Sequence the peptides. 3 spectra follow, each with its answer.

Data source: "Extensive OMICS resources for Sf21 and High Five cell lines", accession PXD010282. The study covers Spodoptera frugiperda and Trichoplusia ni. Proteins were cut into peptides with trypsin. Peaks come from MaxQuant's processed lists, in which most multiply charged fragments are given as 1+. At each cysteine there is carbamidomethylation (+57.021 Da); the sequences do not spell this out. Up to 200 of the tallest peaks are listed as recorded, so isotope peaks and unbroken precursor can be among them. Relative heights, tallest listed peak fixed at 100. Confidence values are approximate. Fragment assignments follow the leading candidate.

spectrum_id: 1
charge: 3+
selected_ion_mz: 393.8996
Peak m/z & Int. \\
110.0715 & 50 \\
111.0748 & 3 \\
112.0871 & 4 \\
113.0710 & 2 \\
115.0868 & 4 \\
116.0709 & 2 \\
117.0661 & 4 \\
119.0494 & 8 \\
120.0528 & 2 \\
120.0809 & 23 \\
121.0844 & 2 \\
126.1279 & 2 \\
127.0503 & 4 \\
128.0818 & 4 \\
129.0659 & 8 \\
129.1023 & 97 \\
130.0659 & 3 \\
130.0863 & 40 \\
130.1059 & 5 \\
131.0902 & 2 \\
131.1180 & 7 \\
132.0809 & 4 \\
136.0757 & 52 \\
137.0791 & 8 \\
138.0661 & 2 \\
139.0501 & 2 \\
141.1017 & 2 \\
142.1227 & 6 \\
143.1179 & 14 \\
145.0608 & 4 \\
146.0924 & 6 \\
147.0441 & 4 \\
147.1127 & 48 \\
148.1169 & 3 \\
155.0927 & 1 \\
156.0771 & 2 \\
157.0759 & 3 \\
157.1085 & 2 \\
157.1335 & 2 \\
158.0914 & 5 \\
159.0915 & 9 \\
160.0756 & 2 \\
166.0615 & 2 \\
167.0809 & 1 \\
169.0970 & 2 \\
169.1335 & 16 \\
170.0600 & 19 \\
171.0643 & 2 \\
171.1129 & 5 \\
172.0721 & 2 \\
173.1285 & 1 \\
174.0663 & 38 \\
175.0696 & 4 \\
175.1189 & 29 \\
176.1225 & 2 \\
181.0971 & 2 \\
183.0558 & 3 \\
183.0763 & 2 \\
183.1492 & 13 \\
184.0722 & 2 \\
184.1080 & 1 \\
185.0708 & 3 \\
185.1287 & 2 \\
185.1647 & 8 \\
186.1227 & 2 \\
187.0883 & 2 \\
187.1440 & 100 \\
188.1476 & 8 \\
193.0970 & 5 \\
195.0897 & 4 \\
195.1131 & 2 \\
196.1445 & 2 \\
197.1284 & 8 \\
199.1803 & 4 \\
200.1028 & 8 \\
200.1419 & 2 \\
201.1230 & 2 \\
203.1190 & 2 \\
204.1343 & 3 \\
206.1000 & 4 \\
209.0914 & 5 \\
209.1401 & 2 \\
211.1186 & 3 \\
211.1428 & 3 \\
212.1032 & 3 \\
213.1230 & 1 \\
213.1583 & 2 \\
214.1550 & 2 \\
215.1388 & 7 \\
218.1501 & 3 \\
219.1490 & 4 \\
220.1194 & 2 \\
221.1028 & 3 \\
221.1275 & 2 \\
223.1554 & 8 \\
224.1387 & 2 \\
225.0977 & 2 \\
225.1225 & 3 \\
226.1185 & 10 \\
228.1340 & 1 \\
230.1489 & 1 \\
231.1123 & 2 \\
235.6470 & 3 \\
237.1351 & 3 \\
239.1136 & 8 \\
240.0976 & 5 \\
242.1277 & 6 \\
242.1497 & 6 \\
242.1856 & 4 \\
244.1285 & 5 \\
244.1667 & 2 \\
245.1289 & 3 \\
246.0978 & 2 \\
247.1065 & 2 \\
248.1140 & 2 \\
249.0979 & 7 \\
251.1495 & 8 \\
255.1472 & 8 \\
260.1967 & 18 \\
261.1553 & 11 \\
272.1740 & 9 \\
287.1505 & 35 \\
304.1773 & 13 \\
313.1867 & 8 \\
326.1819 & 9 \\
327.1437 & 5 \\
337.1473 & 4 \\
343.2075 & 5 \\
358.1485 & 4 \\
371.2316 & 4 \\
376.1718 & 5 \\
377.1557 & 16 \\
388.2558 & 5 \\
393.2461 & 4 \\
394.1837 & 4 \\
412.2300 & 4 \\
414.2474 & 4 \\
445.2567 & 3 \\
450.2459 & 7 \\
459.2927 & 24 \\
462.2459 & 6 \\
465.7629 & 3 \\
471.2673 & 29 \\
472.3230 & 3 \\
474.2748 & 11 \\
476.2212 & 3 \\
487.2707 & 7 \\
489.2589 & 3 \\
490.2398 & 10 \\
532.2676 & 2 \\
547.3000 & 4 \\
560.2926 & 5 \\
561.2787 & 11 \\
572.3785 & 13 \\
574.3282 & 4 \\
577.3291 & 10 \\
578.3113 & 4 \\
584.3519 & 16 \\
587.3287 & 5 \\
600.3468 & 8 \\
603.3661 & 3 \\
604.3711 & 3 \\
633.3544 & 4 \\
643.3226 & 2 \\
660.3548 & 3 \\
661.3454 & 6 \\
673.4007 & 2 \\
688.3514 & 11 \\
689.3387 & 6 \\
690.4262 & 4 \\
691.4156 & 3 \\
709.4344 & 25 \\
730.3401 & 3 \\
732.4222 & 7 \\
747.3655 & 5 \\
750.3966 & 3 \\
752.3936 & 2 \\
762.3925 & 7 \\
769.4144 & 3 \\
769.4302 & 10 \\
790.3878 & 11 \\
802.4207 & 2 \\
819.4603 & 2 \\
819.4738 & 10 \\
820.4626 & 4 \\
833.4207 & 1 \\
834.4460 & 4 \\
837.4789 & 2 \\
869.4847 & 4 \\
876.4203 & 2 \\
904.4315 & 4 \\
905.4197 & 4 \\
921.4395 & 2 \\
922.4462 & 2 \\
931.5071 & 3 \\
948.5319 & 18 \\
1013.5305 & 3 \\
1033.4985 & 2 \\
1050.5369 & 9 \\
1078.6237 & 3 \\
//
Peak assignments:
mz,ion
147.1127,y1 +K
260.1967,y2 +L
388.2558,y3 +Q
459.2927,y4 +A
230.1489,y4 2+
572.3785,y5 +I
709.4344,y6 +H
215.1388,b2 +TL
129.1023,y1-H2O
130.0863,y1-NH3
242.1856,y2-H2O
371.2316,y3-NH3
820.4626,y7-NH3
948.5319,y8-NH3
197.1284,b2-H2O
187.1440,a2
313.1867,internal IAQ
394.1837,internal QQH
450.2459,internal QHIA
110.0715,imm H
111.0748,imm H isotope
130.1059,y1-H2O isotope
131.0902,y1-NH3 isotope
148.1169,y1 isotope
188.1476,a2 isotope
Candidate: TLQQHIAQLK
Posterior probability: 99%
Chemical formula: C52H90N16O15 | Intensity explained: 34% | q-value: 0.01

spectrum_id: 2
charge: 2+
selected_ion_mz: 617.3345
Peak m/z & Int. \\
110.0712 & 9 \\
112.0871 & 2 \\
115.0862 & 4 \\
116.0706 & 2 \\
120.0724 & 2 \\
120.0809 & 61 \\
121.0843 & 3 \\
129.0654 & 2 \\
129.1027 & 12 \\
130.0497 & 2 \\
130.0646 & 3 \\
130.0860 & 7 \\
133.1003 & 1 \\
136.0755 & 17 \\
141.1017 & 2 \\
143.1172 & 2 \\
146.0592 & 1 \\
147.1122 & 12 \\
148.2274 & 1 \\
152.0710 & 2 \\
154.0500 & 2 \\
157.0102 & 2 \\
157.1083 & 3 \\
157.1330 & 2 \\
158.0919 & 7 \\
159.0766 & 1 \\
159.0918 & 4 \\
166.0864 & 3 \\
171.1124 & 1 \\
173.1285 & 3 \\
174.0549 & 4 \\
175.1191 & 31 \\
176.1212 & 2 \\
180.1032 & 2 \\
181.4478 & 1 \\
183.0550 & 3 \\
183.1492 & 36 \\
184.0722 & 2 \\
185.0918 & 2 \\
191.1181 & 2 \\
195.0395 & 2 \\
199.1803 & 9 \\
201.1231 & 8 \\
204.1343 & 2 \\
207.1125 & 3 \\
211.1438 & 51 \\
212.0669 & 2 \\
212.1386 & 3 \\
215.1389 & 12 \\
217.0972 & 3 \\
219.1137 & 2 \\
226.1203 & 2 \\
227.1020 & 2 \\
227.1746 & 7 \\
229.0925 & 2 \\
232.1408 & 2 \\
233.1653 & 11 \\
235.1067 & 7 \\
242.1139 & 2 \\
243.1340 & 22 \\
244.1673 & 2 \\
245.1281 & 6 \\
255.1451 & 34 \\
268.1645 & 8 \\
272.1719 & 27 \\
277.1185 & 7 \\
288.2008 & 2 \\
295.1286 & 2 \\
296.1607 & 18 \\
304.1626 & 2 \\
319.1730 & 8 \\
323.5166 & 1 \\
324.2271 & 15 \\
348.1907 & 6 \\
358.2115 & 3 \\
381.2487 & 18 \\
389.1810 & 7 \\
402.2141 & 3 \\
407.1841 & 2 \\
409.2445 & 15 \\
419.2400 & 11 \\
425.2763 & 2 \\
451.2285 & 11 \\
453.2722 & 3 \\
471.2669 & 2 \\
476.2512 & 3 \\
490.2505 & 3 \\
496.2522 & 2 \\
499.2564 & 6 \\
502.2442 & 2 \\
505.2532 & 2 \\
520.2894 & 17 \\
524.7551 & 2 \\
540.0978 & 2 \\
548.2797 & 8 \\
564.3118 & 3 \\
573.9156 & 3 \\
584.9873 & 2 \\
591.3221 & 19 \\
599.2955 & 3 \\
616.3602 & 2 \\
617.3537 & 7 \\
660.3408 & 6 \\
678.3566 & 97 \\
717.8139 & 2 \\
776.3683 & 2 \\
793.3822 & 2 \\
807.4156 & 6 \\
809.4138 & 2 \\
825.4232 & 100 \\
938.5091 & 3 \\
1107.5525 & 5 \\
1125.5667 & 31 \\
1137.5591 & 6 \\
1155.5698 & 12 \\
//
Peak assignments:
mz,ion
175.1191,y1 +R
272.1719,y2 +P
419.2400,y3 +F
520.2894,y4 +T
591.3221,y5 +A
678.3566,y6 +S
825.4232,y7 +F
938.5091,y8 +L
296.1607,b3 +(pyro)-QAL
409.2445,b4 +L
157.1083,y1-H2O
158.0919,y1-NH3
255.1451,y2-NH3
402.2141,y3-NH3
660.3408,y6-H2O
807.4156,y7-H2O
268.1645,a3
381.2487,a4
159.0766,internal SA
199.1803,internal LL-CO
207.1125,internal FS-CO
217.0972,internal FS-H2O
227.1746,internal LL
235.1067,internal FS
245.1281,internal FP
348.1907,internal LFS
112.0871,imm R-NH3
120.0809,imm F
121.0843,imm F isotope
176.1212,y1 isotope
Candidate: (pyro)-QALLFSATFPR
Posterior probability: 99%
Chemical formula: C59H88N14O15 | Intensity explained: 54% | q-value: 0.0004

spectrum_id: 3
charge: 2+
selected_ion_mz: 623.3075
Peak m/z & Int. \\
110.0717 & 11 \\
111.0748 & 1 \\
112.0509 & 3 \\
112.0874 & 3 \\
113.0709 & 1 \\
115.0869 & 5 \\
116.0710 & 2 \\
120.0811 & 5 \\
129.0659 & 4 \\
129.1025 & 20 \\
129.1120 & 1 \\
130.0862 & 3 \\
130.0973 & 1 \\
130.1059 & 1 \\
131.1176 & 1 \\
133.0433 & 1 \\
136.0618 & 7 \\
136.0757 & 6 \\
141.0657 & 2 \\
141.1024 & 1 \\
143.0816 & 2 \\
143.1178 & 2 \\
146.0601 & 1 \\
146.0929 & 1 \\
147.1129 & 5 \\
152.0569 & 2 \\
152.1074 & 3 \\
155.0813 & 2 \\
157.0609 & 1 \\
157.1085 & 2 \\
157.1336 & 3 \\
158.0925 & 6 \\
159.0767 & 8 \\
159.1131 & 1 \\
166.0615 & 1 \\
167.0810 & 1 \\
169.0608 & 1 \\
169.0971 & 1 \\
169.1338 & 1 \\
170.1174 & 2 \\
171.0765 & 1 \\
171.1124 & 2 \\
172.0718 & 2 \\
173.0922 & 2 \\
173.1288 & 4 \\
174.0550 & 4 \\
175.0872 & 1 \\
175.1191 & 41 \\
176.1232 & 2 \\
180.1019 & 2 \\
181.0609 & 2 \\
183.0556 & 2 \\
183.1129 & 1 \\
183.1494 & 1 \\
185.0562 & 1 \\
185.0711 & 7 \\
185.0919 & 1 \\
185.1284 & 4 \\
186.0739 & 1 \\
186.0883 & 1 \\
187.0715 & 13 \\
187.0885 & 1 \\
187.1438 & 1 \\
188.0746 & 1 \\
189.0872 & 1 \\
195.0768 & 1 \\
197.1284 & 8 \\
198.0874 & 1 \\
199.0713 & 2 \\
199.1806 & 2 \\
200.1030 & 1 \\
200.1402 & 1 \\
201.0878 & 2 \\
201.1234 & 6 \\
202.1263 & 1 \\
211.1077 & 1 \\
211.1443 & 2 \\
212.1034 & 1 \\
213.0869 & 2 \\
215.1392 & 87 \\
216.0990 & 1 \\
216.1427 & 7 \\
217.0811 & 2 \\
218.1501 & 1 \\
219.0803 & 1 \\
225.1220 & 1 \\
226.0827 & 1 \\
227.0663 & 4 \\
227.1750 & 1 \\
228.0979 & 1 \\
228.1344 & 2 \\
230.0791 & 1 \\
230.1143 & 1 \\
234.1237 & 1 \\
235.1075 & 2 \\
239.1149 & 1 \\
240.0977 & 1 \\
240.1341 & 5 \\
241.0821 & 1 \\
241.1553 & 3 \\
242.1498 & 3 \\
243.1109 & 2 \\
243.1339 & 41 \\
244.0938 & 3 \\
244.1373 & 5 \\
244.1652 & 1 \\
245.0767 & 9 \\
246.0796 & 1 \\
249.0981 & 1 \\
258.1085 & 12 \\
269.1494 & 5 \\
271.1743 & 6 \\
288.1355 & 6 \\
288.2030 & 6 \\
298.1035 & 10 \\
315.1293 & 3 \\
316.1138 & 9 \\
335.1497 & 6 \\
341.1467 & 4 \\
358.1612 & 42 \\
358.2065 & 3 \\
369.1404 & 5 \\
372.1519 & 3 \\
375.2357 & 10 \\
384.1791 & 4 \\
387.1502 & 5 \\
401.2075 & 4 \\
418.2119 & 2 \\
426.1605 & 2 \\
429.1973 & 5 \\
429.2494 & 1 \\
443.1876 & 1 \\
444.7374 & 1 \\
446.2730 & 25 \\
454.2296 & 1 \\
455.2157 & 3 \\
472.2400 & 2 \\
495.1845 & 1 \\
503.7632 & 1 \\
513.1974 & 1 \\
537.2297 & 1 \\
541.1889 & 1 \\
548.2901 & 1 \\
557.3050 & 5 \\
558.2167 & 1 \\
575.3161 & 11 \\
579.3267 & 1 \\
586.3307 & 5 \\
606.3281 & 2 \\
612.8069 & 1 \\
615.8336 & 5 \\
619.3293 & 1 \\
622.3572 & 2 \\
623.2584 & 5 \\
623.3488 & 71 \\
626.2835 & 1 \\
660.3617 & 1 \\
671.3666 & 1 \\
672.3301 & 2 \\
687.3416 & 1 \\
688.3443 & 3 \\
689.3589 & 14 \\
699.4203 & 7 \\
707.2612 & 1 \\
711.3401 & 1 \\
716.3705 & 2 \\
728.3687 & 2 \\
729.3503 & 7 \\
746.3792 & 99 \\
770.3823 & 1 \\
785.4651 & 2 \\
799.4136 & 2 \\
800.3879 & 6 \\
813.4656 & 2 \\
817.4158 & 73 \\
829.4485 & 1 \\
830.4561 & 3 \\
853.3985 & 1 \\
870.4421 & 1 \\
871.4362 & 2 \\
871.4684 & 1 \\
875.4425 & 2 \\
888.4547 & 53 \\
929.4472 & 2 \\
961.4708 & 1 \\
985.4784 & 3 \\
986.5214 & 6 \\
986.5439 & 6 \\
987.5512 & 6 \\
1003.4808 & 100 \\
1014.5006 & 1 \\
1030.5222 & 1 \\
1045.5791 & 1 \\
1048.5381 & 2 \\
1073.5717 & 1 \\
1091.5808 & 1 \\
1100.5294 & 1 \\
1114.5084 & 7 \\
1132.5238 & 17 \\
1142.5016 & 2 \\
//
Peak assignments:
mz,ion
175.1191,y1 +R
288.2030,y2 +L
375.2357,y3 +S
446.2730,y4 +A
575.3161,y5 +E
689.3589,y6 +N
746.3792,y7 +G
817.4158,y8 +A
888.4547,y9 +A
1003.4808,y10 +D
1132.5238,y11 +E
243.1339,b2 +LE
358.1612,b3 +D
429.1973,b4 +A
157.1085,y1-H2O
158.0925,y1-NH3
271.1743,y2-NH3
358.2065,y3-NH3
429.2494,y4-NH3
557.3050,y5-H2O
672.3301,y6-NH3
728.3687,y7-H2O
729.3503,y7-NH3
799.4136,y8-H2O
800.3879,y8-NH3
870.4421,y9-H2O
985.4784,y10-H2O
1114.5084,y11-H2O
225.1220,b2-H2O
215.1392,a2
115.0869,internal AA-CO
129.0659,internal AG
141.0657,internal AS-H2O
143.0816,internal AA
159.0767,internal AS
172.0718,internal GN
173.0922,internal EA-CO
173.1288,internal SL-CO
183.1129,internal SL-H2O
187.0715,internal DA
200.1030,internal AAG
201.0878,internal EA
201.1234,internal SL
216.0990,internal NE-CO
217.0811,internal ED-CO
226.0827,internal NE-H2O
227.0663,internal ED-H2O
243.1109,internal AGN
244.0938,internal NE
245.0767,internal ED
258.1085,internal DAA
298.1035,internal EDA-H2O
315.1293,internal NEA
316.1138,internal EDA
372.1519,internal AGNE
387.1502,internal EDAA
112.0874,imm R-NH3
129.1120,imm R
176.1232,y1 isotope
188.0746,internal DA isotope
202.1263,internal SL isotope
216.1427,a2 isotope
244.1373,b2 isotope
246.0796,internal ED isotope
Candidate: LEDAAGNEASLR
Posterior probability: 99%
Chemical formula: C50H84N16O21 | Intensity explained: 69% | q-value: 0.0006